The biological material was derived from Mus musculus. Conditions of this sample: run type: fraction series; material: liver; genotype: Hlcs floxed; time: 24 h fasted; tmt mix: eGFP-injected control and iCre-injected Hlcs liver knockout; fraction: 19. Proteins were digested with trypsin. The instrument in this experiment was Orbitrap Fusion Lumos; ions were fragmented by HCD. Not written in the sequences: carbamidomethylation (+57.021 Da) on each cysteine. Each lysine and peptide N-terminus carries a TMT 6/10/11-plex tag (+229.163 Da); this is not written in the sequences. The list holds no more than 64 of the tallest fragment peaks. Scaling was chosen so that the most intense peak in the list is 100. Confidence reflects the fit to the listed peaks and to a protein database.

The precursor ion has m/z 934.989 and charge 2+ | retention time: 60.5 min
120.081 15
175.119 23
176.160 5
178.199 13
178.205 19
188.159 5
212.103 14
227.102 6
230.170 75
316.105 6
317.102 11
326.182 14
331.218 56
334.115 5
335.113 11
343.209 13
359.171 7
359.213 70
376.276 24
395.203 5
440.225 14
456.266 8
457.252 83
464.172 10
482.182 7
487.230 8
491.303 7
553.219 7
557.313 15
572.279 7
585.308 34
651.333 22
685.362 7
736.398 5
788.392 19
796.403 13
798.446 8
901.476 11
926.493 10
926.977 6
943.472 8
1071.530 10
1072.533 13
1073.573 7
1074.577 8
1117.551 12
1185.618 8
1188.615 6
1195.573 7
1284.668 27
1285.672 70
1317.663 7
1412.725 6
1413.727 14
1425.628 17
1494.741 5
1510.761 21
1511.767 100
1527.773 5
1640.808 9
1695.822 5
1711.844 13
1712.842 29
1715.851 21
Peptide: EPEPNFQLLDNPAR, secure
Chemical formula: C80[13C]4H130N21[15N]O26
Monoisotopic mass: 1867.9631 Da
Explained intensity: 52%
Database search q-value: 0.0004
Identified fragments: imm F 120.081, y1+ 175.119, PN internal 212.103, PE internal 227.102, intact tag 230.170, y3-NH3+ 326.182, a1+ 331.218, y3+ 343.209, PNF internal 359.171, b1+ 359.213, y4-NH3+ 440.225, b2+ 456.266, y4+ 457.252, PNFQ internal 487.230, a3+ 557.313, y5+ 572.279, b3+ 585.308, y6+ 685.362, b5+ 796.403, y7+ 798.446, b6+ 943.472, b7+ 1071.530, b7+ M+1 1072.533, y9+ 1073.573, y9+ M+1 1074.577, y11+ 1284.668, b10+ 1412.725, y13+ 1510.761